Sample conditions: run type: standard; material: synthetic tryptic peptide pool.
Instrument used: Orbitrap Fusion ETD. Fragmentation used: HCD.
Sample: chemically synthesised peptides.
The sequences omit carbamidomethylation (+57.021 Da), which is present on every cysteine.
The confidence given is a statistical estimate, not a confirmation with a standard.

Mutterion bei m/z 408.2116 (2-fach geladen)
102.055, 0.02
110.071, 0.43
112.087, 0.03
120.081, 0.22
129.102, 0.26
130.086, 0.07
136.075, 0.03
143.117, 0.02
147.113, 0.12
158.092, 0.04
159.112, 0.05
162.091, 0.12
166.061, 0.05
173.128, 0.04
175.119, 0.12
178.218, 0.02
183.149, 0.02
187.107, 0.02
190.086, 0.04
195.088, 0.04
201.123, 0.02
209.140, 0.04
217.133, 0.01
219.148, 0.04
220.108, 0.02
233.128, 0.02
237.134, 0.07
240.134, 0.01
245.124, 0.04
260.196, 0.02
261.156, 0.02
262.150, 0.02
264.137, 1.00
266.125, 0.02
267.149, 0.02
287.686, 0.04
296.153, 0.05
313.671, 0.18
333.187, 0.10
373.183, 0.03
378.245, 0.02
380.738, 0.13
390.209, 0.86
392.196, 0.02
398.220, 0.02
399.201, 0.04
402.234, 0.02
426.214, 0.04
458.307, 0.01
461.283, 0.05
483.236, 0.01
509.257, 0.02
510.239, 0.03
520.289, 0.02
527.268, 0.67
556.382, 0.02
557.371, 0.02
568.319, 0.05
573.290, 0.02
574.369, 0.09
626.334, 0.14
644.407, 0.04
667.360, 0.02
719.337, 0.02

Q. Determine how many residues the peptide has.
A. The peptide is 7 residues long.

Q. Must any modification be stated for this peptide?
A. Yes: acetylation on the N-terminus.

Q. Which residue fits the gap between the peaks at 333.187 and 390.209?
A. A residue mass of 57.021, that of glycine (G), matches the observed gap of 57.022.

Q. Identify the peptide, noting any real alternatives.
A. {"[+42.0106]-FVHGASR": "very likely, 90%"}

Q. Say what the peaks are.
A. 110.071 imm. H; 112.087 imm. R-NH3; 120.081 imm. F; 158.092 y1-NH3; 162.091 a1; 175.119 y1; 190.086 b1; 195.088 internal HG; 209.140 internal VH-CO; 237.134 internal VH; 245.124 y2-NH3; 261.156 a2; 262.150 y2; 264.137 y5^2; 266.125 internal HGA; 313.671 y6^2; 333.187 y3; 373.183 y4-NH3; 390.209 y4; 398.220 a3; 399.201 prec-H2O^2; 426.214 b3; 483.236 b4; 509.257 y5-H2O; 510.239 y5-NH3; 527.268 y5; 626.334 y6

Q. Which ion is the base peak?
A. mz=264.137; ion=y5^2; description=the last 5 residues (HGASR), charge 2+

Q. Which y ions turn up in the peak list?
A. y1, y2, y3, y4, y5 and y6.